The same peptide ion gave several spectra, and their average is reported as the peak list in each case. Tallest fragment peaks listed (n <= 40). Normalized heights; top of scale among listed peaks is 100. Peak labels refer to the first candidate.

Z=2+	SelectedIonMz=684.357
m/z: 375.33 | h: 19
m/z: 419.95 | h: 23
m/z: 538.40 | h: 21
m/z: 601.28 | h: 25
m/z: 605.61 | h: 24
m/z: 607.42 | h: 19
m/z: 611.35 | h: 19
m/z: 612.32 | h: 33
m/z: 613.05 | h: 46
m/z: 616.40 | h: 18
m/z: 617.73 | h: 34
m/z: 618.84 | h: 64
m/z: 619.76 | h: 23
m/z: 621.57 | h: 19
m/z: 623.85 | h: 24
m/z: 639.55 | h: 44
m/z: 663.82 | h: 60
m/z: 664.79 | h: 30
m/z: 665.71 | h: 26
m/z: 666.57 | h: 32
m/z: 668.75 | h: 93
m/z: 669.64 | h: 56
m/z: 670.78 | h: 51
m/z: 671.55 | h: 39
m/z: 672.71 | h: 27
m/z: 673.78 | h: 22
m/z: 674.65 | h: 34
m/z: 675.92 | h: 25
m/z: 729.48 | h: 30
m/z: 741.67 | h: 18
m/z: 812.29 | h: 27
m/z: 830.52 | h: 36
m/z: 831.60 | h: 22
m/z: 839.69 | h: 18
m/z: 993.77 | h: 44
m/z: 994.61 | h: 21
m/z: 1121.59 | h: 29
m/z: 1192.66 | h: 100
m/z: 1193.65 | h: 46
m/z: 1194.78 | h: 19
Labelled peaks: {"601.28": "y6", "729.48": "y8 +GA", "830.52": "y9 +T", "993.77": "y10 +Y", "1121.59": "y11 +Q", "1192.66": "y12 +A", "375.33": "b3 +(+28.03)-FAQ", "538.40": "b4 +Y", "611.35": "a5", "831.60": "y9+i", "994.61": "y10+i"}
Candidate: (+28.03)-FAQYTGANAIAGR
Probability correct: 99%
Share of listed intensity explained: 27% | Backbone bonds with an ion: 6 of 12 | Taxon: Arabidopsis thaliana

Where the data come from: The sample was taken from Arabidopsis thaliana. MS/MS fragmentation: CID. Fragment masses are of low resolution, good to about 0.5 m/z.